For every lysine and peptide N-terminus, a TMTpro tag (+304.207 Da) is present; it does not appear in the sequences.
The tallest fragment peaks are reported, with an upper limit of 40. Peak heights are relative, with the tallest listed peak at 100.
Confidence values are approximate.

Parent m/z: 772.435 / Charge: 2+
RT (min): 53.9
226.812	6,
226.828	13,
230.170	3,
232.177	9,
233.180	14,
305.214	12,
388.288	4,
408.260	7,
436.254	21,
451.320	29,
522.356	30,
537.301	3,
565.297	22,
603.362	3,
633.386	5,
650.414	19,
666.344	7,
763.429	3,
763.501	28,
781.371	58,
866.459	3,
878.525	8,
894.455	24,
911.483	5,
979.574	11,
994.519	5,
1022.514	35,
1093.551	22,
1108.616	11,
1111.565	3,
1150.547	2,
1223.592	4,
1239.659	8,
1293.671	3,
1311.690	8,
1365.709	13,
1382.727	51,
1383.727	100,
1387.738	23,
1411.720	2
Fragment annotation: 305.214: tag ion, 408.260: a1, 436.254: b1, 451.320: y1, 522.356: y2, 537.301: a2, 565.297: b2, 633.386: y3-NH3, 650.414: y3, 666.344: b3, 763.429: parent-H2O++, 763.501: y4, 781.371: b4, 866.459: a5, 878.525: y5, 894.455: b5, 979.574: y6, 994.519: a6, 1022.514: b6, 1093.551: b7, 1108.616: y7
Match: METDLQAK 0.99
Mods: only the fixed ones
Chemical formula: C54[13C]14H116N12[15N]4O21S
Calculated monoisotopic mass: 1542.8573 Da
Share of listed intensity explained: 57%
Bond coverage: 7 of 7
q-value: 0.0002

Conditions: Proteins were cut into peptides with trypsin. The experiment used Orbitrap Fusion Lumos as its mass spectrometer.